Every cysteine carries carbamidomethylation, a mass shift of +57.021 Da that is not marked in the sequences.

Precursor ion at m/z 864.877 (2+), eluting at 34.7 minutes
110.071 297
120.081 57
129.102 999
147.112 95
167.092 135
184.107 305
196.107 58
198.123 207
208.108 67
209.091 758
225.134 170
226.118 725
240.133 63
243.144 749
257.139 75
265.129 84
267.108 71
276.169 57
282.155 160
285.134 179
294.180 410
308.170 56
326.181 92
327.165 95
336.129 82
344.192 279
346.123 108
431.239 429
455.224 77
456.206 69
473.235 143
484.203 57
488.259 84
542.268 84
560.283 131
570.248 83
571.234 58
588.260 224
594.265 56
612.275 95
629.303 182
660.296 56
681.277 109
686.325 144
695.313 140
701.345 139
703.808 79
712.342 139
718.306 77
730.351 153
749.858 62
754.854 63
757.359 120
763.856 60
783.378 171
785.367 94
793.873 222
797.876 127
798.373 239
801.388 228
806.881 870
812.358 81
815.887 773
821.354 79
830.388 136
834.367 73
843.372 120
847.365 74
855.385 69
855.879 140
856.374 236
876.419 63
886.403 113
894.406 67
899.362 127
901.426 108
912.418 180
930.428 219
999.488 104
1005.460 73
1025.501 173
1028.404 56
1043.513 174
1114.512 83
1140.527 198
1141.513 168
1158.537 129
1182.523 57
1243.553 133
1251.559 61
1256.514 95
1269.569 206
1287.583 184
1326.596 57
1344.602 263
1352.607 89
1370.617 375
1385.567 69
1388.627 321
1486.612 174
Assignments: y(1) at 147.112 | y(2) at 294.180 | y(3) at 431.239 | y(4) at 560.283 | y(7) at 899.362 | y(8) at 1028.404 | y(10) at 1256.514 | y(11) at 1385.567 | y(12) at 1486.612 | b(2) at 243.144 | b(3) at 344.192 | b(4) at 473.235 | b(5) at 588.260 | b(6) at 701.345 | b(7) at 830.388 | b(8) at 901.426 | y(1)-H2O at 129.102 | y(2)-H2O at 276.169 | y(4)-H2O at 542.268 | y(5)-H3PO4 at 629.303 | y(6)-H3PO4 at 730.351 | y(7)-H3PO4 at 801.388 | y(8)-H3PO4 at 930.428 | y(9)-H3PO4 at 1043.513 | y(10)-H3PO4 at 1158.537 | y(11)-H3PO4 at 1287.583 | y(12)-H3PO4 at 1388.627 | b(2)-H2O at 225.134 | b(2)-NH3 at 226.118 | b(3)-H2O at 326.181 | b(3)-NH3 at 327.165 | b(4)-H2O at 455.224 | b(4)-NH3 at 456.206 | b(5)-H2O at 570.248 | b(5)-NH3 at 571.234 | parent-H3PO4²⁺ at 815.887 | int HF-CO at 257.139 | int EH at 267.108 | int HF at 285.134 | int TED at 346.123 | immonium H at 110.071 | immonium F at 120.081
Putative peptide: NKTEDLEATS(+79.97)EHFK, 98%
Molecular formula: C70H110N19O30P; Intensity explained: 52%; Backbone bonds with an ion: 11 of 13; Stretches of unproven order: N1-K2, T9-S10

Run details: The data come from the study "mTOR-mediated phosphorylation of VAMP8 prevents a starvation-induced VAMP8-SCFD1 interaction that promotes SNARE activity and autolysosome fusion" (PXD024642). The material is from Homo sapiens. The proteins underwent trypsin digestion. Spectra from LTQ Orbitrap, fragmentation method HCD.